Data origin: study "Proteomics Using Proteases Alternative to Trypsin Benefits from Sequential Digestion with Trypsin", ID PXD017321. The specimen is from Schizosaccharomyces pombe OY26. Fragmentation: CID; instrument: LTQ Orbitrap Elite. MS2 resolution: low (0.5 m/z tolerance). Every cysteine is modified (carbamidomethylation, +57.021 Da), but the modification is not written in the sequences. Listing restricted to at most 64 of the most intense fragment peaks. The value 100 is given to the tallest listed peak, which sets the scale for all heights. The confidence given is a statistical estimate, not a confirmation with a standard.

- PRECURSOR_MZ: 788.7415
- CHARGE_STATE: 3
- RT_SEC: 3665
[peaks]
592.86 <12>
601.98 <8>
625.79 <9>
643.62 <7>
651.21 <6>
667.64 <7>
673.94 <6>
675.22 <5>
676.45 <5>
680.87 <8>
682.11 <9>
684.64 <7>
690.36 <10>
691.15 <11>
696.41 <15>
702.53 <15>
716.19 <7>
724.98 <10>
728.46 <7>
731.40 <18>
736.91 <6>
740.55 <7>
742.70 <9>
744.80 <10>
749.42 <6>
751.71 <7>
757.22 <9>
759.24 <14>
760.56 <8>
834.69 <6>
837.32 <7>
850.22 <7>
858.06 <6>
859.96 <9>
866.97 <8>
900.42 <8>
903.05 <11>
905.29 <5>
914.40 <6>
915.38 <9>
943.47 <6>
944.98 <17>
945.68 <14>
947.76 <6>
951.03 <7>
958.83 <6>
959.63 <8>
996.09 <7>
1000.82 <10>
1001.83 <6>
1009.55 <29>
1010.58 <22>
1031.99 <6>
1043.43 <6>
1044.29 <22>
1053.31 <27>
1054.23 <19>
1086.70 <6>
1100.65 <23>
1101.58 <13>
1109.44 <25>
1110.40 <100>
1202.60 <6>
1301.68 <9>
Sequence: DSVASLQKECKIKSNTVESLQ
Assignment confidence: 90%
Close rivals: n/a
Mods: only the fixed ones; Formula: C98H170N28O37S; Intensity explained: 16%; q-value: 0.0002; Protein match: Sporulation-specific protein 15 (spo15, Q10411); Position in protein: 1653-1673; Species: Schizosaccharomyces pombe; Residues the ladder does not order: D1-V3, A4-V17
Peak assignments: 1031.99 y18^2+ | 944.98 b17^2+ | 1009.55 b18^2+ | 1053.31 b19^2+ | 702.53 b19^3+ | 1109.44 b20^2+